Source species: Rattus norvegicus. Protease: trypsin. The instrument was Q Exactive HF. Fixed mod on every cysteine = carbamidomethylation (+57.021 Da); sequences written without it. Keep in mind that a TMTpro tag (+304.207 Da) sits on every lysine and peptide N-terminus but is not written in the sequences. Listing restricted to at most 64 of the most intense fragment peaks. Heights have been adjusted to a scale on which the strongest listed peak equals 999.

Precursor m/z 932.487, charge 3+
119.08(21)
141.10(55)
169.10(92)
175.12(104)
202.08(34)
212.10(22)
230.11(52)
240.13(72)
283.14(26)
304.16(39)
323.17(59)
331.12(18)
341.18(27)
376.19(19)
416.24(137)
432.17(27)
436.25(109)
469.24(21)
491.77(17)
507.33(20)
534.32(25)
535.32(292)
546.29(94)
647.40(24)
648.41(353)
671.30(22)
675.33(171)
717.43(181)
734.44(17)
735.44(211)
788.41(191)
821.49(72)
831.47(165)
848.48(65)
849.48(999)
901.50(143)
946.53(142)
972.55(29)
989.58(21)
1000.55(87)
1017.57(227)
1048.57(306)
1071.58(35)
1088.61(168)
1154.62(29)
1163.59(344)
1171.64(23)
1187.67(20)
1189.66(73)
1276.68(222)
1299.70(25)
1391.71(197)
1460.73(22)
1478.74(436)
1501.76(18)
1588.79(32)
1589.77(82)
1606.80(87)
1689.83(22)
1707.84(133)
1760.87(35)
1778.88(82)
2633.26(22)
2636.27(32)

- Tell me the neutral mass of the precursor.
  2794.439 Da. Working: subtract the proton mass 1.00728 from the m/z, then multiply by 3.

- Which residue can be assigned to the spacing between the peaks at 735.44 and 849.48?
  The gap comes to 114.04. The residue that fits is asparagine (N), residue mass 114.04.

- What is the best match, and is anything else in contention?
  MVISNPAATQSDIDFLIEEIER (prob. 0.99)

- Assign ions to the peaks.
  175.12: y1 +R; 304.16: y2 +E; 546.29: y4 +EI; 675.33: y5 +E; 788.41: y6 +I; 901.50: y7 +L; 1048.57: y8 +F; 1163.59: y9 +D; 1276.68: y10 +I; 1391.71: y11 +D; 1478.74: y12 +S; 1606.80: y13 +Q; 1707.84: y14 +T; 1778.88: y15 +A; 436.25: b1 +M; 535.32: b2 +V; 648.41: b3 +I; 735.44: b4 +S; 849.48: b5 +N; 946.53: b6 +P; 1017.57: b7 +A; 1088.61: b8 +A; 1189.66: b9 +T; 1460.73: y12-18; 1588.79: y13-18; 1589.77: y13-17; 1689.83: y14-18; 1760.87: y15-18; 717.43: b4-18; 831.47: b5-18; 1000.55: b7-17; 1071.58: b8-17; 1171.64: b9-18; 1299.70: b10-18; 1501.76: b12-18; 507.33: a2; 821.49: a5; 989.58: a7; 141.10: int PA-28; 169.10: int PA; 202.08: int SN; 212.10: int NP; 230.11: int TQ; 240.13: int PAA; 283.14: int NPA; 331.12: int QSD; 341.18: int PAAT; 376.19: int IDF; 432.17: int TQSD; 469.24: int PAATQ